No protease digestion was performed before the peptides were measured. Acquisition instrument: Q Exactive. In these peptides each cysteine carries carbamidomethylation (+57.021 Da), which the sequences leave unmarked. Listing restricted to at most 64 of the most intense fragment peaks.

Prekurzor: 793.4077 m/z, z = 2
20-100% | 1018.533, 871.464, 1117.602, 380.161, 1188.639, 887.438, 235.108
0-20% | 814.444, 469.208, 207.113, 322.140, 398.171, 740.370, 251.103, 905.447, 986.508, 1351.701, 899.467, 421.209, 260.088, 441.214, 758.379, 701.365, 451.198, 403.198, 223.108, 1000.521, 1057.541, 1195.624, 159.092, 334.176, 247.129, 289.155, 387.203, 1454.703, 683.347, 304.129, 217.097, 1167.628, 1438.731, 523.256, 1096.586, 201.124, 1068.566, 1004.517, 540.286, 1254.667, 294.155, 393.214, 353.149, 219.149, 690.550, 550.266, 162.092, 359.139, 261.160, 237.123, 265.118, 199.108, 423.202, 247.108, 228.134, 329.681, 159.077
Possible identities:
#1 FSYAVFGPRVASGDL (prob. 99%)
Mods: none
Formula: C74H108N18O21
Precursor error: +4.5 ppm
Matched intensity: 78%
Bonds covered: 10 of 14
Taxon: Mus musculus
Neutral mass: 1584.801 Da
Ion assignments: 1018.533 -> y10, 871.464 -> y9, 1117.602 -> y11, 380.161 -> b3-H2O, 1188.639 -> y12, 235.108 -> b2, 814.444 -> y8, 469.208 -> b4, 207.113 -> a2, 322.140 -> int SYA, 398.171 -> b3, 251.103 -> int SY, 1351.701 -> y13, 421.209 -> int SYAV, 260.088 -> int SGD, 441.214 -> a4, 451.198 -> b4-H2O, 223.108 -> int SY-CO, 1000.521 -> y10-H2O, 1195.624 -> b11, 334.176 -> int YAV, 247.129 -> y2, 1454.703 -> b14, 304.129 -> int SYA-H2O, 217.097 -> b2-H2O, 1167.628 -> a11, 1438.731 -> y14, 550.266 -> b5-H2O, 159.077 -> int AS